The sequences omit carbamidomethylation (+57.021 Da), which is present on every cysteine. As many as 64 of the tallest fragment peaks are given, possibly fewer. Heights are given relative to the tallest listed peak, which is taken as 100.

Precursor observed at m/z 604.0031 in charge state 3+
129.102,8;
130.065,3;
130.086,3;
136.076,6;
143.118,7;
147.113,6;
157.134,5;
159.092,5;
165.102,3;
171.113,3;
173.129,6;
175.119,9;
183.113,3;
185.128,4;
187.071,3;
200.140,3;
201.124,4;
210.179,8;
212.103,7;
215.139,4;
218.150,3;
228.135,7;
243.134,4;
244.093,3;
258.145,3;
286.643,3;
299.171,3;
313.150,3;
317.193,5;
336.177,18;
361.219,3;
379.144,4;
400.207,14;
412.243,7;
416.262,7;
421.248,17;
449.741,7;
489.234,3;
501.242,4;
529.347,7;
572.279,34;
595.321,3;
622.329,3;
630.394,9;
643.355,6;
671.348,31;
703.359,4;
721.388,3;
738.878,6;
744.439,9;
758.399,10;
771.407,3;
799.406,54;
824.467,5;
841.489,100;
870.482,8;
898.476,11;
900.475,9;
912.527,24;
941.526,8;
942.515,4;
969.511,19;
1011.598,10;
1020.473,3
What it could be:
1. RNTEAVQVAPNTLVAAR (confidence 0.99)
Mods: none | Formula: C76H132N26O25 | Calculated monoisotopic mass: 1808.9857 Da | Bonds covered: 12 of 16 | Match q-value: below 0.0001 | Residues the ladder does not order: R1-E4
Assigned peaks:
129.102,8 "none";
130.065,3 "none";
130.086,3 "none";
136.076,6 "none";
143.118,7 "int. AV-CO";
147.113,6 "none";
157.134,5 "none";
159.092,5 "none";
165.102,3 "none";
171.113,3 "int. AV";
173.129,6 "none";
175.119,9 "y1";
183.113,3 "none";
185.128,4 "none";
187.071,3 "none";
200.140,3 "int. VQ-CO";
201.124,4 "none";
210.179,8 "none";
212.103,7 "int. PN";
215.139,4 "int. TL";
218.150,3 "none";
228.135,7 "int. VQ";
243.134,4 "none";
244.093,3 "none";
258.145,3 "none";
286.643,3 "b5^2";
299.171,3 "int. AVQ";
313.150,3 "int. PNT";
317.193,5 "y3";
336.177,18 "b6^2";
361.219,3 "none";
379.144,4 "none";
400.207,14 "b7^2";
412.243,7 "y8-H2O^2";
416.262,7 "y4";
421.248,17 "y8^2";
449.741,7 "b8^2";
489.234,3 "none";
501.242,4 "b4";
529.347,7 "y5";
572.279,34 "b5";
595.321,3 "none";
622.329,3 "none";
630.394,9 "y6";
643.355,6 "a6";
671.348,31 "b6";
703.359,4 "none";
721.388,3 "none";
738.878,6 "none";
744.439,9 "y7";
758.399,10 "none";
771.407,3 "a7";
799.406,54 "b7";
824.467,5 "y8-NH3";
841.489,100 "y8";
870.482,8 "a8";
898.476,11 "b8";
900.475,9 "none";
912.527,24 "y9";
941.526,8 "none";
942.515,4 "none";
969.511,19 "b9";
1011.598,10 "y10";
1020.473,3 "none"

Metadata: The sample originates from Cupriavidus necator H16. Protease for the digest: trypsin. Acquisition details: instrument Q Exactive HF, fragmentation HCD.